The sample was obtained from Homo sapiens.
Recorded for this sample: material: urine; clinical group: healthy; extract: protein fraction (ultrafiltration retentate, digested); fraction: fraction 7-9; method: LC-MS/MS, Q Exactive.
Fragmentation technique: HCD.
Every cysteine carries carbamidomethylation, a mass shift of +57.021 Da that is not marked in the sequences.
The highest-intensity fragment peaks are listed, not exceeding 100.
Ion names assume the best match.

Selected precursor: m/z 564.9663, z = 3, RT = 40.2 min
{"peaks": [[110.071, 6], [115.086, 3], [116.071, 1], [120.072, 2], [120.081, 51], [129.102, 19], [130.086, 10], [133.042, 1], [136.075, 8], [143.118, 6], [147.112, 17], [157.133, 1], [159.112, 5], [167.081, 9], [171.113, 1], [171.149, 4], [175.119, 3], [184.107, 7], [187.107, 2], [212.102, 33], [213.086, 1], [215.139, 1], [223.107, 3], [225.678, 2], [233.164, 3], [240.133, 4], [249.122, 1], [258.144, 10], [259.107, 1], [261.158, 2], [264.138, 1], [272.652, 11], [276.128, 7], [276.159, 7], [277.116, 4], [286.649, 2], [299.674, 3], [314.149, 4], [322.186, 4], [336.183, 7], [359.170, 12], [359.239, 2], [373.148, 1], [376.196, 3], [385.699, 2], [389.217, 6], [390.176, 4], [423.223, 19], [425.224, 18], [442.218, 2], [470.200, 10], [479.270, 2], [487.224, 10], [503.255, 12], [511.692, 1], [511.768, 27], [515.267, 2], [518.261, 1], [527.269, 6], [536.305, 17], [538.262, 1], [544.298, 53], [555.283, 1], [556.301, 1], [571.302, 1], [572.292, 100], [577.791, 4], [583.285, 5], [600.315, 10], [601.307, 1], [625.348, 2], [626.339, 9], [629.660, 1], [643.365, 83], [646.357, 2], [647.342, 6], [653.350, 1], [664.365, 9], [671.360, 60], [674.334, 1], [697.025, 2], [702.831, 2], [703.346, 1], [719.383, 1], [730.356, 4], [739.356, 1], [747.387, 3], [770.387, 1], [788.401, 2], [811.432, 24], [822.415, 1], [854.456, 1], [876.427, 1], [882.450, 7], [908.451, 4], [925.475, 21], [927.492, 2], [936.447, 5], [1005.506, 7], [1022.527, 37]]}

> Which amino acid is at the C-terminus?
It is lysine (K).

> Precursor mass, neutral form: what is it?
1691.877 Da, obtained as 3 × (m/z − 1.00728).

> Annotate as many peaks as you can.
147.112 = y1 +K | 423.223 = y3 +FE | 536.305 = y4 +L | 664.365 = y5 +Q | 811.432 = y6 +F | 925.475 = y7 +N | 1022.527 = y8 +P | 511.768 = y8 2+ | 425.224 = b5 | 572.292 = b6 +F | 286.649 = b6 2+ | 671.360 = b7 +V | 336.183 = b7 2+ | 882.450 = b9 +PN | 515.267 = b10 2+ +F | 129.102 = y1-H2O | 130.086 = y1-NH3 | 258.144 = y2-H2O | 646.357 = y5-H2O | 647.342 = y5-NH3 | 908.451 = y7-NH3 | 1005.506 = y8-NH3 | 503.255 = y8-NH3 2+ | 653.350 = b7-H2O | 376.196 = b8-NH3 2+ | 544.298 = a6 | 643.365 = a7 | 854.456 = a9 | 184.107 = int PN-CO | 212.102 = int PN | 233.164 = int LF-CO | 249.122 = int FE-CO | 259.107 = int FE-H2O | 261.158 = int LF | 277.116 = int FE | 359.170 = int PNF | 389.217 = int FQL | 390.176 = int NFQ | 518.261 = int QLFE | 600.315 = int PNFQL | 120.081 = imm F

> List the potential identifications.
RPGGGFVPNFQLFEK
Certainty: 0.99

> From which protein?
Glutathione peroxidase 3 (GPX3, P22352), residues 123 to 137.

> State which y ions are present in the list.
y1, y3, y4, y5, y6, y7 and y8.

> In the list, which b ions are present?
b5, b6, b7, b9 and b10.

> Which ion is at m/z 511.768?
m/z 511.768 is assigned as y8 2+, that is, the last 8 residues (PNFQLFEK), charge 2+.